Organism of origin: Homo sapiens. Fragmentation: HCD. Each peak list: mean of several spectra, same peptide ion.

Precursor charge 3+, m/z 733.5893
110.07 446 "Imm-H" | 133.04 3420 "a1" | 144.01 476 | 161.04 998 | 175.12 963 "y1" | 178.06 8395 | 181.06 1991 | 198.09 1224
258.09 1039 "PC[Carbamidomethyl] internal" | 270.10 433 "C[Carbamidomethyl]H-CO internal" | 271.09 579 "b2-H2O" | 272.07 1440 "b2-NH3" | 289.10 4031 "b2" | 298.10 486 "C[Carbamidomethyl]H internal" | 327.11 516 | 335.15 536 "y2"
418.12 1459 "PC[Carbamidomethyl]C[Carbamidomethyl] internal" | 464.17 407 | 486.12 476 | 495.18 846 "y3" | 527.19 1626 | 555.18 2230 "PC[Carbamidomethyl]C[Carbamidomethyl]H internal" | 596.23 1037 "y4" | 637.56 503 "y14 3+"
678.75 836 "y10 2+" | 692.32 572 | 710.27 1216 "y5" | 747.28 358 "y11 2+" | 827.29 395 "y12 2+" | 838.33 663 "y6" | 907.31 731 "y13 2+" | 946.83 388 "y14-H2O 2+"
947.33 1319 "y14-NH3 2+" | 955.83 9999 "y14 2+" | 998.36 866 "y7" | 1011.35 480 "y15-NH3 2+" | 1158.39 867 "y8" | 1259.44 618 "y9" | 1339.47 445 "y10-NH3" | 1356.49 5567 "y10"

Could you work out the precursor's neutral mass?
Computed: 2197.746 Da. Method: (m/z − 1.00728) × 3.

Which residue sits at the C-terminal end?
Residue: arginine (R).

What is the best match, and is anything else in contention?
{"C[Carbamidomethyl]QPC[Carbamidomethyl]C[Carbamidomethyl]HPTC[Carbamidomethyl]C[Carbamidomethyl]QNTC[Carbamidomethyl]C[Carbamidomethyl]R": "99%"}